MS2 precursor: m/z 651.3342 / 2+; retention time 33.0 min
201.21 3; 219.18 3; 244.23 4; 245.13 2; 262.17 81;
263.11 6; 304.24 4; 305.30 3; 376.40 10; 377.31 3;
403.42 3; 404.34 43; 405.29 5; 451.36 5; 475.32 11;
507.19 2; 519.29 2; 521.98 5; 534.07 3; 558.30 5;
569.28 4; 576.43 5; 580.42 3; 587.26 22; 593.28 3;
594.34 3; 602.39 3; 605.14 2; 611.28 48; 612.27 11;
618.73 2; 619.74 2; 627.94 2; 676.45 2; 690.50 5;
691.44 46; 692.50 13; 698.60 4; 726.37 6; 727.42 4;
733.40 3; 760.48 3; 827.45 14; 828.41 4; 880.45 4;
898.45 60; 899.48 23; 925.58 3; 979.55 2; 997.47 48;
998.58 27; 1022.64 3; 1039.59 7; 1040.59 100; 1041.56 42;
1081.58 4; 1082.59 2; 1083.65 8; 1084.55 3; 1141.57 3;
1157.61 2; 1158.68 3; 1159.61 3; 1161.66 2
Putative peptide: (itraq8)-VATDSFDSR
Posterior probability: 0.99
Close rivals: -
Molecular formula: C48[13C]7H88N15[15N]O20
Calculated mass: 1300.6566 Da
Precursor mass error: -2.1 ppm
Share of listed intensity explained: 72%
Cleavages seen: 6 of 8
Protein: WD repeat and FYVE domain-containing protein 3 (Wdfy3, A0A8I6A7K7)
Protein positions: 775-783
Peak assignments: 262.17 y2; 611.28 y5; 726.37 y6; 827.45 y7; 898.45 y8; 404.34 b1; 475.32 b2; 576.43 b3; 691.44 b4; 925.58 b6; 1040.59 b7; 244.23 y2-H2O; 507.19 y4-NH3; 593.28 y5-H2O; 594.34 y5-NH3; 880.45 y8-H2O; 760.48 b5-H2O; 1022.64 b7-H2O; 376.40 a1; 405.29 b1 isotope; 612.27 y5 isotope; 692.50 b4 isotope; 727.42 y6 isotope; 828.41 y7 isotope; 899.48 y8 isotope; 1041.56 b7 isotope

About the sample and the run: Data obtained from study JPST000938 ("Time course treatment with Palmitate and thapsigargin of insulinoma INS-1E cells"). The sample analysed here came from Rattus rattus. Rat INS-1E insulinoma cells were treated with palmitate or thapsigargin over a time course (0, 4, 16, 24 h) in biological duplicate, each set labelled with iTRAQ 8-plex. The study maps the beta-cell proteome response to lipotoxicity and ER stress. Sample details: material: INS-1E insulinoma cells; strain: INS-1E. Proteolysis was carried out with trypsin. MS2 spectra: CID, acquired on LTQ Orbitrap Velos. Fragments were measured at unit resolution, so match them within 0.5 m/z.